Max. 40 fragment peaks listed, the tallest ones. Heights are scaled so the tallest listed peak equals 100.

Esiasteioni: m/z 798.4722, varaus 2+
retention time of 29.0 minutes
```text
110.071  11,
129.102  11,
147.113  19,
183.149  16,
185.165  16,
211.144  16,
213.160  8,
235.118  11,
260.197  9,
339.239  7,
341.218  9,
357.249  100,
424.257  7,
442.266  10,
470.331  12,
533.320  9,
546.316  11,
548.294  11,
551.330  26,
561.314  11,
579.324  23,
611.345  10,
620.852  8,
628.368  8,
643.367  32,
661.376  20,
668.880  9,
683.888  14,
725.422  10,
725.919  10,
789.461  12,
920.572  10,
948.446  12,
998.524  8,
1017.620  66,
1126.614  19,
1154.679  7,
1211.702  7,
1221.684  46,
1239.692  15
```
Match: VIQTHPHANKLPLK (99%)
Mods: none | Intensity explained: 90% | Protein: Actin-histidine N-methyltransferase (SETD3, Q86TU7) | Residues: 223-236 | Observed mass: 1594.930 Da | Residues the ladder does not order: V1-I2, H7-N9
Peak annotations:
| m/z | ion |
|---|---|
| 147.113 | y1 |
| 260.197 | y2 |
| 357.249 | y3 |
| 470.331 | y4 |
| 920.572 | y8 |
| 1017.620 | y9 |
| 1154.679 | y10 |
| 628.368 | y11²⁺ |
| 213.160 | b2 |
| 341.218 | b3 |
| 442.266 | b4 |
| 579.324 | b5 |
| 998.524 | b9 |
| 1126.614 | b10 |
| 1239.692 | b11 |
| 668.880 | b12²⁺ |
| 725.422 | b13²⁺ |
| 129.102 | y1-H2O |
| 339.239 | y3-H2O |
| 683.888 | y12-NH3²⁺ |
| 424.257 | b4-H2O |
| 561.314 | b5-H2O |
| 1221.684 | b11-H2O |
| 611.345 | b11-H2O²⁺ |
| 185.165 | a2 |
| 551.330 | a5 |
| 1211.702 | a11 |
| 789.461 | p-H2O²⁺ |
| 183.149 | int. LP-CO |
| 211.144 | int. LP |
| 235.118 | int. HP |
| 548.294 | int. PHANK |
| 661.376 | int. PHANKL |
| 110.071 | immonium H |
| 725.919 | b13²⁺ 13C |

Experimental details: The sample material stems from Homo sapiens. The peptides result from digestion with trypsin. These are HCD spectra.